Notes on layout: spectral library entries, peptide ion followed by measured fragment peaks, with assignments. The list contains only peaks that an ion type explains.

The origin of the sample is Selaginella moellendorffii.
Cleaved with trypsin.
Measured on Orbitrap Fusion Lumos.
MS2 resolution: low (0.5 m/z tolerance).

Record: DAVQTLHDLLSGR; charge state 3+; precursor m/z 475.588
159.10 33 a2
187.05 81 b2
286.16 119 b3
319.23 133 y3
399.58 65 y7^2+
413.85 264 y11^3+
432.37 160 y4
433.38 30 y4 iso1
456.06 77 y8^2+
488.33 22 b9-H2O^2+
497.54 147 b9^2+ or y9-H2O^2+
506.56 209 y9^2+
545.39 43 y5
553.81 55 b10^2+
561.69 200 y10-H2O^2+ or y10-NH3^2+
570.61 954 y10^2+
611.11 110 y11-H2O^2+
620.21 999 y11^2+
628.51 21 b6
How sure: 0.99